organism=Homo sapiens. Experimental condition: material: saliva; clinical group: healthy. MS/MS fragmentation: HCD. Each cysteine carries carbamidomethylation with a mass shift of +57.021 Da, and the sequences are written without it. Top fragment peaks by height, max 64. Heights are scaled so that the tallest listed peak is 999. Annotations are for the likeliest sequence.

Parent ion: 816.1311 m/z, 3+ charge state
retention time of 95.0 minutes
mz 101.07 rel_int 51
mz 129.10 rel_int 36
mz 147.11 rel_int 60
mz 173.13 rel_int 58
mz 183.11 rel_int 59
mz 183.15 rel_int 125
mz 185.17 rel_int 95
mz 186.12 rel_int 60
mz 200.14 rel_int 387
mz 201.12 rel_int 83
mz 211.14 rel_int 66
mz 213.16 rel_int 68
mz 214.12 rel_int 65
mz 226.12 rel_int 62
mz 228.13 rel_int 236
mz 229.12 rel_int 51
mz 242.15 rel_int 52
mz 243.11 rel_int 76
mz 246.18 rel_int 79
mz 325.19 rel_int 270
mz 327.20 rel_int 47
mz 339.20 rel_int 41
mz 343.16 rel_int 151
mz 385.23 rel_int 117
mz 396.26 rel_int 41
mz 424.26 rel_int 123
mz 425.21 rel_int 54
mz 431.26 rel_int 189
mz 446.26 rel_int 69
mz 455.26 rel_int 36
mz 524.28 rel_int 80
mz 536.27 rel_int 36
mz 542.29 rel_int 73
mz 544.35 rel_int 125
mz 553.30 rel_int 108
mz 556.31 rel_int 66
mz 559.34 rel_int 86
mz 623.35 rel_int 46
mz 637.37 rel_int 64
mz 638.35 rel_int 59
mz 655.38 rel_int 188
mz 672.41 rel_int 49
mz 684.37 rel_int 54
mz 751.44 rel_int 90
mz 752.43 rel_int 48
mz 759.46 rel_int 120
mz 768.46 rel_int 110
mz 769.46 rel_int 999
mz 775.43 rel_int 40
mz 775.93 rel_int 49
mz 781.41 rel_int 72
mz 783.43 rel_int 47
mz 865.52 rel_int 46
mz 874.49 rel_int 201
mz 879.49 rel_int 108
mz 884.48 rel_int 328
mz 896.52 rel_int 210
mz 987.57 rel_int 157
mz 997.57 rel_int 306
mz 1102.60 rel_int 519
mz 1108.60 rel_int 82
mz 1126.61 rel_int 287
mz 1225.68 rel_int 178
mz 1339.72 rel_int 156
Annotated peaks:
147.11: y1+ +K
246.18: y2+ +V
431.26: y4+ +GQ
544.35: y5+ +I
769.46: y7+ +PQ
385.23: y7++
884.48: y8+ +D
997.57: y9+ +I
1126.61: y10+ +E
1225.68: y11+ +V
1339.72: y12+ +N
775.43: y14++ +PL
213.16: b2+ +IV
327.20: b3+ +N
455.26: b4+ +Q
542.29: b5+ +S
655.38: b6+ +L
768.46: b7+ +L
896.52: b8+ +Q
129.10: y1-H2O+
752.43: y7-NH3+
1108.60: y10-H2O+
524.28: b5-H2O+
637.37: b6-H2O+
638.35: b6-NH3+
751.44: b7-NH3+
879.49: b8-NH3+
185.17: a2+
173.13: int. SL-CO
183.11: int. SL-H2O
183.15: int. PL-CO
186.12: int. VN-CO
200.14: int. LN-CO
201.12: int. SL
211.14: int. PL
214.12: int. VN
226.12: int. QP
228.13: int. LN
229.12: int. VE
242.15: int. LQ
243.11: int. NQ
325.19: int. PLN
339.20: int. LQP
343.16: int. NVE
424.26: int. PLNV
553.30: int. PLNVE
623.35: int. PQIGQV
101.07: Q immonium
775.93: y14++ isotope
Ranking: {"IVNQSLLQPLNVEIDPQIGQVK isolated at M+1": "90%"}
Chemical formula: C109H185N29O34
Share of listed intensity explained: 80%
Protein: Keratin, type II cytoskeletal 2 oral (KRT76, Q01546)
Residues: 159-180
Observed mass: 2445.371 Da (M+1 peak)
Order taken from the database: I1-V2, P9-L10, P16-Q17, G19-Q20